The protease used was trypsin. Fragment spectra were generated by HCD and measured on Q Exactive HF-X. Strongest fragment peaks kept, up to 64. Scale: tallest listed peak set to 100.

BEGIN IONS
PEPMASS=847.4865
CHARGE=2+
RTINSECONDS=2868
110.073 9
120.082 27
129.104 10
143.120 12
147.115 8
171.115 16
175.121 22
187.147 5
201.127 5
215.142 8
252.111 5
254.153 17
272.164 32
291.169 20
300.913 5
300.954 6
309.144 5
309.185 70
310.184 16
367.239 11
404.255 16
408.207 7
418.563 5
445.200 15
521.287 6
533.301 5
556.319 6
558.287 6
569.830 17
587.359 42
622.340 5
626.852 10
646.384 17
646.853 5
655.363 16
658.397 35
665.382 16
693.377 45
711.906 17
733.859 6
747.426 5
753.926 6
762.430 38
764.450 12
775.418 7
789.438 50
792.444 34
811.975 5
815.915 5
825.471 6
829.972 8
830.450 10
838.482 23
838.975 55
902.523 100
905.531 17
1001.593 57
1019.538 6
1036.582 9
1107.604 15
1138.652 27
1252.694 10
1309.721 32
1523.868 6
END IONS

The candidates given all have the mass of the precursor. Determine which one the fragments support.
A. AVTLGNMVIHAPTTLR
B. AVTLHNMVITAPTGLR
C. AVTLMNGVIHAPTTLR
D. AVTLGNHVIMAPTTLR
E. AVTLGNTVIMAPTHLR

The answer is AVTLGNHVIMAPTTLR, option D. The matched b and y ions number 15 for A, 7 for B, 10 for C, 21 for D and 12 for E.

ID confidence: firm, 99%
Explained peaks:
imm(H)	110.073
a2	143.120
b2	171.115
y1	175.121
int. TL-CO	187.147
int. VT	201.127
int. TL	215.142
int. NH	252.111
b3-H2O	254.153
b3	272.164
b4-H2O	367.239
int. GNHV	408.207
b6	556.319
y10^2	569.830
y5	587.359
y11^2	626.852
y12-NH3^2	646.853
y12^2	655.363
y6	658.397
a7	665.382
b7	693.377
y13^2	711.906
y14^2	762.430
a8	764.450
b8-NH3	775.418
y7	789.438
b8	792.444
precursor-H2O^2	838.482
precursor-NH3^2	838.975
y8	902.523
b9	905.531
y9	1001.593
b10-NH3	1019.538
b10	1036.582
b11	1107.604
y10	1138.652
y11	1252.694
y12	1309.721